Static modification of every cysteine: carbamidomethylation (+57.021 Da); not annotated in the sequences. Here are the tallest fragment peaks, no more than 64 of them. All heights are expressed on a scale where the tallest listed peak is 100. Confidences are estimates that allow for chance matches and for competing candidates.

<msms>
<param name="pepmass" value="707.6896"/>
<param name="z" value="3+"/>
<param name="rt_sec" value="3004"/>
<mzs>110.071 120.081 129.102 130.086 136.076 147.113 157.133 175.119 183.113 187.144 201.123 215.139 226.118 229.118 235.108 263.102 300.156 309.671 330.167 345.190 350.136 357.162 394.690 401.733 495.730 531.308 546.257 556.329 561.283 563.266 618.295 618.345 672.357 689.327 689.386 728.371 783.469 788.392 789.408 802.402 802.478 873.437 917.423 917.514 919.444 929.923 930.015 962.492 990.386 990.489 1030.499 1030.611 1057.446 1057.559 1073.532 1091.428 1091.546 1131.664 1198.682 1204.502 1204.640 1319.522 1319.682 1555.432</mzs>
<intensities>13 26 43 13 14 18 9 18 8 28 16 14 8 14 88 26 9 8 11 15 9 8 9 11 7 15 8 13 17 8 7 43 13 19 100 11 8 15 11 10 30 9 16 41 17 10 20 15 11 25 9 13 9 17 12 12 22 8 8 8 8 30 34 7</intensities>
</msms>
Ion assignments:
147.113 y(1) +K
531.308 y(4) +NNR
618.345 y(5) +S
309.671 y(5)^2
689.386 y(6) +A
345.190 y(6)^2
401.733 y(7)^2 +I
263.102 b(2) +DF
350.136 b(3) +S
563.266 b(5) +GR
394.690 b(7)^2 +PQ
495.730 b(9)^2 +MA
546.257 b(10)^2 +T
129.102 y(1)-18
130.086 y(1)-17
672.357 y(6)-17
235.108 a(2)
300.156 int. DIA
330.167 int. TLD
357.162 int. PQM
120.081 F immonium
Best hit: DFSGRPQMATLDIASNNRK
P(correct): 99%
Molecular formula: C88H145N29O30S; Error: +1.7 ppm; Intensity explained: 43%; Protein match: Steroid 17-alpha-hydroxylase/17,20 lyase (CYP17A1, P05093); Measured neutral mass: 2120.047 Da

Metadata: The specimen is from Homo sapiens. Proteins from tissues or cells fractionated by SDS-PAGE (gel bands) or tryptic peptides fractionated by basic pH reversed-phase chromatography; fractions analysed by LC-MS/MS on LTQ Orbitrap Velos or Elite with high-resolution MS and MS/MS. Conditions of this sample: clinical group: histologically normal; time: adult; material: adrenal gland; extract: SDS-PAGE gel protein fractionation; method: gel fractionation, LTQ Orbitrap Elite; fraction: 17. Proteins were cut into peptides with trypsin. Frag. method: HCD.